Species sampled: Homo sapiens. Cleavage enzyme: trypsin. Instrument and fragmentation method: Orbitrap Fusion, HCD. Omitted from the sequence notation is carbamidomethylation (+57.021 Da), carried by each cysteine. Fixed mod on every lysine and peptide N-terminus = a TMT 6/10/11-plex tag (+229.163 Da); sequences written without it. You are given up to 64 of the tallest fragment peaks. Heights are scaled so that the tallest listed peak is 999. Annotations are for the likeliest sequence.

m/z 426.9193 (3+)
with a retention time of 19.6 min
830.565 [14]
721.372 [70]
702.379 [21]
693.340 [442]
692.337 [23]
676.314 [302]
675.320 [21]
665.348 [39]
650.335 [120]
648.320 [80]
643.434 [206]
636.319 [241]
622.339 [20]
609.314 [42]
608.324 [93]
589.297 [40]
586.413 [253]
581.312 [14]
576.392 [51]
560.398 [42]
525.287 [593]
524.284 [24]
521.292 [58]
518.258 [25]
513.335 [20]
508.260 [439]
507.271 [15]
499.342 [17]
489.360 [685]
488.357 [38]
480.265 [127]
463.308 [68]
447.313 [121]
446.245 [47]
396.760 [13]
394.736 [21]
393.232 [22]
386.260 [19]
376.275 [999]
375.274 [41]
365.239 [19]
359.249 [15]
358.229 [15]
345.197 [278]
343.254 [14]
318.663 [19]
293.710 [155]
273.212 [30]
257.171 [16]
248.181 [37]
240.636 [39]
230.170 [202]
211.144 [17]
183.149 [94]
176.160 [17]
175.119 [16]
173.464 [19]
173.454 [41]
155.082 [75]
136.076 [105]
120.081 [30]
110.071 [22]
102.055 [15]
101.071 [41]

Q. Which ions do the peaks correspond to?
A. 376.275 y1 +K; 489.360 y2 +L; 586.413 y3 +P; 293.710 y3²⁺; 643.434 y4 +G; 345.197 b1 +D; 508.260 b2 +Y; 636.319 b3 +Q; 693.340 b4 +G; 359.249 y1-NH3; 676.314 b4-NH3; 480.265 a2; 608.324 a3; 665.348 a4; 155.082 internal GP; 183.149 internal PL-CO; 211.144 internal PL; 101.071 Q immonium; 136.076 Y immonium; 230.170 intact tag

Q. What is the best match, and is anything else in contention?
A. DYQGPLK
Reliability: 99%

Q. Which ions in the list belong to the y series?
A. y1, y2, y3 and y4.

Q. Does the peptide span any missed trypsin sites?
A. No missed cleavages.

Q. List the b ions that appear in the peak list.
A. b1, b2, b3 and b4.

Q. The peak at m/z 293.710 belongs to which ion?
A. For m/z 293.710, the assignment is y3²⁺: the last 3 residues (PLK), charge 2+.